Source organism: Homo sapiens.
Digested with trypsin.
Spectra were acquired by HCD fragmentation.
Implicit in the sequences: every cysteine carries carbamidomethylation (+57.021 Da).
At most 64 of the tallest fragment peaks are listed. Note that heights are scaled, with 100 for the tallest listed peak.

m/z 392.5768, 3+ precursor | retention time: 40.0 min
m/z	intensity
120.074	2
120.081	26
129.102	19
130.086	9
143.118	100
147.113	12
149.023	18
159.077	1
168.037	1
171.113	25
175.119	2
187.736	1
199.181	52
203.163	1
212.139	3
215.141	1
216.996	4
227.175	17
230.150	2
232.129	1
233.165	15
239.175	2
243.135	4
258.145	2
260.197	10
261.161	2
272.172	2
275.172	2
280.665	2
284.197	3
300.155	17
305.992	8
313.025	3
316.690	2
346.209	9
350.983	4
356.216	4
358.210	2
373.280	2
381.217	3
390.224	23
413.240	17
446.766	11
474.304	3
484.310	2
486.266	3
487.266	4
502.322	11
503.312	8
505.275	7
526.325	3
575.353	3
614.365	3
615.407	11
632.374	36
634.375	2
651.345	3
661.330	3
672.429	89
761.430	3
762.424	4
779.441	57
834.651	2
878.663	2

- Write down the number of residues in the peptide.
  11 residues in total.

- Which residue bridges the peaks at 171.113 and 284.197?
  The separation is 113.084, consistent with leucine or isoleucine (L/I) at residue mass 113.084.

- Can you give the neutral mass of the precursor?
  Subtract 1.00728 from the m/z and multiply the result by 3: 1174.709 Da.

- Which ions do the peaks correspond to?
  {"y1 +K": 147.113, "y2 +Q": 275.172, "y3 +A": 346.209, "y4 +K": 474.304, "y5 +T": 575.353, "y6 +G": 632.374, "y6++": 316.690, "y7 +F": 779.441, "y7++": 390.224, "y8++ +L": 446.766, "y9++ +L": 503.312, "b2 +GI": 171.113, "b3 +L": 284.197, "y1-H2O": 129.102, "y1-NH3": 130.086, "y2-NH3": 258.145, "y6-H2O": 614.365, "y7-H2O": 761.430, "y7-H2O++": 381.217, "a2": 143.118, "int. GT": 159.077, "int. IL-CO": 199.181, "int. TK-H2O": 212.139, "int. IL": 227.175, "int. TK": 230.150, "int. LF-CO": 233.165, "int. LF": 261.161, "int. GTKA": 358.210, "imm(F)": 120.081}

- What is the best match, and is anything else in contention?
  GILLFGTKAQK
Match confidence: 0.99

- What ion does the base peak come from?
  m/z 143.118, ion a2, the first 2 residues (GI), charge 1+, minus CO.